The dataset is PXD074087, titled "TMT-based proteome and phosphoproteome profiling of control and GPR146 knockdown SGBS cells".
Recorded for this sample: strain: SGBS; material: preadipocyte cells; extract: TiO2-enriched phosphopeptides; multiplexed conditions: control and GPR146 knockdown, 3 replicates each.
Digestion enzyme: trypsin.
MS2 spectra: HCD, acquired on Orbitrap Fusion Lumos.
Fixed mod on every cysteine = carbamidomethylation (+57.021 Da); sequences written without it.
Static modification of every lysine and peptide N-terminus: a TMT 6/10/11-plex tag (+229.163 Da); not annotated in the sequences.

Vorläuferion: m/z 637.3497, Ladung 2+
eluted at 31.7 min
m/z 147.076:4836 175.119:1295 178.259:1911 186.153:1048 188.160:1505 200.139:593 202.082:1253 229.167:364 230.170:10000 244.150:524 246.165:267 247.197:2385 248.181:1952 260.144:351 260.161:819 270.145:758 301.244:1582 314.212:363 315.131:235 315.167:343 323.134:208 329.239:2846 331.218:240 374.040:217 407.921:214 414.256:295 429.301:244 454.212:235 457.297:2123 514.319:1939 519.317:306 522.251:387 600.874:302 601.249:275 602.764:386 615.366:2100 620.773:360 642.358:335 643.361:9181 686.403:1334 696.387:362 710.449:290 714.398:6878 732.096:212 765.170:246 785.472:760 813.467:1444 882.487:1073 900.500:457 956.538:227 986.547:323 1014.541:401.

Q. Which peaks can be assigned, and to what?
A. 147.076: y1 +Q | 260.161: y2 +I | 329.239: b1 +V | 457.297: b2 +Q | 514.319: b3 +G | 643.361: b4 +E | 714.398: b5 +A | 813.467: b6 +V | 900.500: b7 +S | 1014.541: b8 +N | 696.387: b5-H2O | 882.487: b7-H2O | 301.244: a1 | 429.301: a2 | 615.366: a4 | 686.403: a5 | 785.472: a6 | 986.547: a8 | 202.082: SN internal | 315.131: QGE internal | 315.167: SNI internal | 230.170: tag ion

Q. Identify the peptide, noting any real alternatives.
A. {"VQGEAVSNIQ": 0.99}

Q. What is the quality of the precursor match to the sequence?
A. The computed m/z is 637.3511; the error is therefore -2.2 ppm.